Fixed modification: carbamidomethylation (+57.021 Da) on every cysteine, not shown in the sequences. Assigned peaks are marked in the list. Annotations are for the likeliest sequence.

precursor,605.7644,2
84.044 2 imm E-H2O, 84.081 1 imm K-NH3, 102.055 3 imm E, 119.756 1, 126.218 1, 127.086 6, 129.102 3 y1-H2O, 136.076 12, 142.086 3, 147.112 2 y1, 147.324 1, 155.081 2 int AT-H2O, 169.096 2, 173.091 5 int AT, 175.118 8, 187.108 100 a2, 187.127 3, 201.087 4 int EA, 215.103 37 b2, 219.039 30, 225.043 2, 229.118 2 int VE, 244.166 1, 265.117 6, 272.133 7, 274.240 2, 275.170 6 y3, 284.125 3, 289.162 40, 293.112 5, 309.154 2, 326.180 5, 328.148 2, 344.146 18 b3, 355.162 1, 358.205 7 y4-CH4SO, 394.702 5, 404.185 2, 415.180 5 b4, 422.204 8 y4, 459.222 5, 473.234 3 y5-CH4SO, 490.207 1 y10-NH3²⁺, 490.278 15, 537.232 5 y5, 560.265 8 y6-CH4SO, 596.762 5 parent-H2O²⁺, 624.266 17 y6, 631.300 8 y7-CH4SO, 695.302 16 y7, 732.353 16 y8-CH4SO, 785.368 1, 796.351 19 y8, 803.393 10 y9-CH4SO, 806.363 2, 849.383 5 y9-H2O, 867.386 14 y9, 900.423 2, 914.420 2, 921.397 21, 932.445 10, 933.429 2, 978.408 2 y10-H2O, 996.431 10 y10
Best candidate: DVEATASDM[Oxidation]GAK
Certainty: 0.99
Molecular formula: C47H79N13O22S | Calculated mass: 1209.5183 Da | Explained intensity: 62% | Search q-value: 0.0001 | Residues whose order the peaks leave open: D1-V2, G10-A11

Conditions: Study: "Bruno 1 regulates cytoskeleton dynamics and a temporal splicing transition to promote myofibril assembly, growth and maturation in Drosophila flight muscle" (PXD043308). Material from Drosophila melanogaster was analysed. The proteins were cleaved with trypsin. Peptides were fragmented with HCD and the spectra were recorded on Q Exactive HF.